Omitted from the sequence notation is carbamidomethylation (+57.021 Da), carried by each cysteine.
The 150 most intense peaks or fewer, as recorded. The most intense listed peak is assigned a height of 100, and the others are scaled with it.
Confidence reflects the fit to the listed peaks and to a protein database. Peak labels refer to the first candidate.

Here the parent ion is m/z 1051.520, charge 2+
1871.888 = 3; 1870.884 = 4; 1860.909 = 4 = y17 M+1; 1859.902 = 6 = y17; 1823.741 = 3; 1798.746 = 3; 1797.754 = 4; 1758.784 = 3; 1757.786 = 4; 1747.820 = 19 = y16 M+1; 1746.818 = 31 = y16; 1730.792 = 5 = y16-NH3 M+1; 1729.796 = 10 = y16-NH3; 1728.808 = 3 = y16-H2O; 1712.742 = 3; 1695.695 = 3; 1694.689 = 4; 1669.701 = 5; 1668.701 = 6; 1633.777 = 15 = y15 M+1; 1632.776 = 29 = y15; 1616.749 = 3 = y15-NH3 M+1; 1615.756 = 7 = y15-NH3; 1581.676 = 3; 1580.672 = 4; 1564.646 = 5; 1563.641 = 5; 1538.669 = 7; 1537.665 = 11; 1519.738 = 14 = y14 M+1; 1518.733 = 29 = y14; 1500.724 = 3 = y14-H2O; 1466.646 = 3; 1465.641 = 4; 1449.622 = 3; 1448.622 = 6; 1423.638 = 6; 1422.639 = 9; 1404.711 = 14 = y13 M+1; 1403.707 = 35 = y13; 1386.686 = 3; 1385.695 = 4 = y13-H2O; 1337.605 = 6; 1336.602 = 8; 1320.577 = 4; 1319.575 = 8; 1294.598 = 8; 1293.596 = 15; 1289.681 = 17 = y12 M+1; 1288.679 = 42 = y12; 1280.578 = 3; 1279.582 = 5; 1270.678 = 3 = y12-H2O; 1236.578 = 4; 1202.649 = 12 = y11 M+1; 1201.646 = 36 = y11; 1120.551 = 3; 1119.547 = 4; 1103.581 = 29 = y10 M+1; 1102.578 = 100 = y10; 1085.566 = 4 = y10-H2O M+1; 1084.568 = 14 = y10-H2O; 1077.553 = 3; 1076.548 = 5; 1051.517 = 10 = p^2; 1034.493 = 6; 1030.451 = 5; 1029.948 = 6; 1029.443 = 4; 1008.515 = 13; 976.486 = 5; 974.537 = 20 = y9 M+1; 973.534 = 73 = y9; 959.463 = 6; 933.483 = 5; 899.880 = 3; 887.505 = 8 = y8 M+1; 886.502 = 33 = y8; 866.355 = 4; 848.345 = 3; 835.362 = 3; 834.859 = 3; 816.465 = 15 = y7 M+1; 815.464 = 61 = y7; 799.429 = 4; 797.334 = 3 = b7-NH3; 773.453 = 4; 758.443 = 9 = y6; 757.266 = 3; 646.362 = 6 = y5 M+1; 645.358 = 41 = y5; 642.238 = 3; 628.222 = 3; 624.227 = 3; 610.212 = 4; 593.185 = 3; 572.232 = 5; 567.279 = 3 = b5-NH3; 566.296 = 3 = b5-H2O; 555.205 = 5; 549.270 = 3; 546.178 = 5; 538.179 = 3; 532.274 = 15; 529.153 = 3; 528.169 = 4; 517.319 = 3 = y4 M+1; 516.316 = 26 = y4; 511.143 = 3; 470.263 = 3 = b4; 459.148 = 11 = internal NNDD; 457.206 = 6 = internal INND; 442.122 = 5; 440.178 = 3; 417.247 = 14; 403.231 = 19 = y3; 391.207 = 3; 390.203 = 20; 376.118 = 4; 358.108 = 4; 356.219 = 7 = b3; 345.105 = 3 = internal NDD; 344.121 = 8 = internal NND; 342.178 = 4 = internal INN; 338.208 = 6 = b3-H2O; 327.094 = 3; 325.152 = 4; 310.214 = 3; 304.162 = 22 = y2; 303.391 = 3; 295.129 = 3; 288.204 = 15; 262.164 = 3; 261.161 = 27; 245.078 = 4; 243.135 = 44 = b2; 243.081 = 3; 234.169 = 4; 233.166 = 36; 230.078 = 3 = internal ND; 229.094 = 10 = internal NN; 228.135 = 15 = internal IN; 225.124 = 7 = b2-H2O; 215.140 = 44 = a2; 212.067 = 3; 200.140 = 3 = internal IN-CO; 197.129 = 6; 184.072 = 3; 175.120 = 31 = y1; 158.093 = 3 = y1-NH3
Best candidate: EIINNDDSVESAGLELVER
How sure: high
Mods: none
Chemical formula: C87H144N24O36
Monoisotopic mass: 2101.0175 Da
Share of listed intensity explained: 68%
Bonds covered: 17 of 18
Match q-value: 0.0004

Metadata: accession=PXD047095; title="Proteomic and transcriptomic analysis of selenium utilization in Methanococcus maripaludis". Sampled organism(s): Methanococcus maripaludis. Sample conditions: strain: JJ (DSM 2067); genome: CP026606; material: cells; medium: McSe medium. Digestion was done with trypsin. Spectra from Q Exactive, fragmentation method HCD.